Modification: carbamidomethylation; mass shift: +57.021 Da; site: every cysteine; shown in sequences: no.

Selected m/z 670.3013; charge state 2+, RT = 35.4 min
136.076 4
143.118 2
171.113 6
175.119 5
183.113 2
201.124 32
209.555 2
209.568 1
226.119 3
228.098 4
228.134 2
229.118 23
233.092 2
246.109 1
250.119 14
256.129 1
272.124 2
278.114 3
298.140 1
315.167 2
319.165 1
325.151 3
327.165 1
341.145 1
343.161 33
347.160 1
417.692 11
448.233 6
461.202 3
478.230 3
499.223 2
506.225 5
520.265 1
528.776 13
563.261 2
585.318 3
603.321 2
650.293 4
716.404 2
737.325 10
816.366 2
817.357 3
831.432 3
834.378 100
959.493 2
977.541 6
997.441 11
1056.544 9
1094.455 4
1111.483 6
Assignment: DLNYPSSDCLR (prob. 99%)
Modifications: only the fixed ones | Calculated monoisotopic mass: 1338.5874 Da | Precursor mass error: +0.5 ppm | Backbone bonds with an ion: 8 of 10 | Source protein: Slr1066 protein (slr1066, P72902) | Protein positions: 270-280 | Order not shown by the fragments: D1-L2, C9-L10
Peak annotations: y7 at 834.38 | b3 at 343.16 | a2 at 201.12 | b2 at 229.12 | NY-CO internal at 250.12 | y8 at 997.44 | y7²⁺ at 417.69 | y6 at 737.33 | y3 at 448.23 | y9 at 1111.48 | b4 at 506.23 | y1 at 175.12 | y5 at 650.29 | imm(Y) at 136.08 | y9-NH3 at 1094.46 | a4 at 478.23 | NY internal at 278.11 | b3-H2O at 325.15 | y7-NH3 at 817.36 | y7-H2O at 816.37 | y8²⁺ at 499.22 | PSS internal at 272.12 | y4 at 563.26 | a3 at 315.17 | LN internal at 228.13

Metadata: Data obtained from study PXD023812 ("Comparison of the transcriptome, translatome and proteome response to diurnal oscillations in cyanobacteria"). The sample originates from Synechocystis sp. PCC 6803 substr. GT-I. Sample conditions: strain: PCC 6803 substrain GT-I; material: cells; medium: BG-11; setting: turbidostat photobioreactor, artificial day-night light regime, 7% CO2. The protease used was trypsin. These are HCD spectra acquired on Q Exactive HF.